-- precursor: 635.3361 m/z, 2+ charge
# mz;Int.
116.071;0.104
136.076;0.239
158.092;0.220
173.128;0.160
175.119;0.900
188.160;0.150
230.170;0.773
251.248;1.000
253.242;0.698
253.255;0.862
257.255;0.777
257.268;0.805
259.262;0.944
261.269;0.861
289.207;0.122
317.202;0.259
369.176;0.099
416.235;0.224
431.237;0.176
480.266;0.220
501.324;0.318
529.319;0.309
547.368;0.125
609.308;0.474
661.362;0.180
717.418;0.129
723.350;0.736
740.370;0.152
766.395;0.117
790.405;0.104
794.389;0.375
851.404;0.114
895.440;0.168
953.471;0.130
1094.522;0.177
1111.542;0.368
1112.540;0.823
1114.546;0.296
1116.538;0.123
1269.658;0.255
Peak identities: 136.076 immonium Y | 158.092 y1-NH3 | 175.119 y1 | 230.170 cleaved tag | 289.207 a1 | 317.202 b1 | 480.266 b2 | 609.308 b3 | 661.362 y6 | 723.350 b4 | 766.395 a5 | 790.405 y7 | 794.389 b5 | 895.440 b6 | 953.471 y8 | 1269.658 parent
Best candidate: (tmt)-SYENATTVR (prob. 99%)
Chemical formula: C51[13C]4H89N14[15N]O19
Calculated monoisotopic mass: 1268.6564 Da
Precursor error: +1.0 ppm
Explained intensity: 35%
Bonds covered: 7 of 8
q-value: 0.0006
Stretches of unproven order: T7-V8

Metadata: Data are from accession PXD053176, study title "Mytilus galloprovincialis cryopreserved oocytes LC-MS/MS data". Biological source: Mytilus galloprovincialis. Sample details: material: oocytes; multiplexed conditions: seawater control, DMSO 1.5 M, ethylene glycol 1.5 M, each cryoprotectant with flash freezing or monitored slow freezing; fraction: 2. The proteins were cleaved with trypsin. Data acquired on LTQ Orbitrap Elite.